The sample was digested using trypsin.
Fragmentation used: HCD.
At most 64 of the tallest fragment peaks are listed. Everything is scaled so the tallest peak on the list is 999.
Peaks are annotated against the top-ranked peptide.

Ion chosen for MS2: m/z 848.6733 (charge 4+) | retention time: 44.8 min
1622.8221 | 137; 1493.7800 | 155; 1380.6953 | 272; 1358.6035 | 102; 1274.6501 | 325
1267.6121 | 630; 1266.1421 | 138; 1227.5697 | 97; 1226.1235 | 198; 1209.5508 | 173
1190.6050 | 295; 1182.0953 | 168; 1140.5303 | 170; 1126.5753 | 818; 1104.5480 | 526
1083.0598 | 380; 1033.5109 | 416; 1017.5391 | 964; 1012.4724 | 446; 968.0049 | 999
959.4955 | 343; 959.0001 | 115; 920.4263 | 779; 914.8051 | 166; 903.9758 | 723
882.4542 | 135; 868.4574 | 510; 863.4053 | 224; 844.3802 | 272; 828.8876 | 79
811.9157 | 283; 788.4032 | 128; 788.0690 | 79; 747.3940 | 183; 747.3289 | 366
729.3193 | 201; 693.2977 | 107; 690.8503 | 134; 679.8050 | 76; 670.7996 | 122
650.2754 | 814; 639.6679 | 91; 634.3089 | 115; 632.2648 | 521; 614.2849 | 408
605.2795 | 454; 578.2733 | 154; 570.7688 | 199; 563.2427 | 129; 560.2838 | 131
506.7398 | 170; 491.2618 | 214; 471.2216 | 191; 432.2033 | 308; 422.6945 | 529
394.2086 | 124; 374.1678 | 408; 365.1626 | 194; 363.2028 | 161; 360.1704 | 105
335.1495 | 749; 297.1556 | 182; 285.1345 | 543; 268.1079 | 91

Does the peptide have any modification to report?
Reportable modification: yes; carbamidomethylation on C29.

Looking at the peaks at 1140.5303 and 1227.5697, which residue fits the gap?
Gap: 87.0394 | Match: serine (S) | Residue mass: 87.0320

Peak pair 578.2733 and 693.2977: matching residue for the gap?
Observed difference: 115.0244. Matching residue: aspartate (D). Residue mass: 115.0269.

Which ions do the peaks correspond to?
- y2 +C[+57.0215]R, 335.15
- y4 +KD, 578.27
- y5 +D, 693.30
- y7 +GL, 863.41
- y8 +G, 920.43
- y9 +L, 1033.51
- y10 +A, 1104.55
- y11 +Y, 1267.61
- y11^2, 634.31
- y12 +L, 1380.70
- y12^2, 690.85
- y13 +L, 1493.78
- y13^2, 747.39
- y14 +E, 1622.82
- y14^2, 811.92
- y15^2 +L, 868.46
- y16^2 +A, 903.98
- y17^2 +Q, 968.00
- y18^2 +V, 1017.54
- y19^2 +M, 1083.06
- y20^2 +S, 1126.58
- y21^2 +Q, 1190.61
- y22^2 +A, 1226.12
- y23^2 +P, 1274.65
- y24^3 +P, 882.45
- y25^3 +P, 914.81
- b2 +FH, 285.13
- b3 +F, 432.20
- b4 +M, 563.24
- b5 +S, 650.28
- b6 +P, 747.33
- b6^2, 374.17
- b7 +P, 844.38
- b7^2, 422.69
- b8^2 +P, 471.22
- b9 +A, 1012.47
- b9^2, 506.74
- b10 +Q, 1140.53
- b10^2, 570.77
- b11 +S, 1227.57
- b11^2, 614.28
- b12 +M, 1358.60
- b12^2, 679.81
- b15^2 +VQA, 828.89
- y17-18^2, 959.00
- y17-17^2, 959.50
- y21-17^2, 1182.10
- y23-17^2, 1266.14
- b5-18, 632.26
- b6-18, 729.32
- b6-18^2, 365.16
- b11-18, 1209.55
- b11-18^2, 605.28
- b12-18^2, 670.80
- internal-PAQ, 297.16
- internal-PPPA, 363.20
- internal-PPAQ, 394.21
- internal-PPPAQ, 491.26

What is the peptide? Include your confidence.
1) FHFMSPPPAQSMVQALELLYALGGLDKDC[+57.0215]R 99%

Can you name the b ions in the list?
b2, b3, b4, b5, b6, b7, b8, b9, b10, b11, b12 and b15.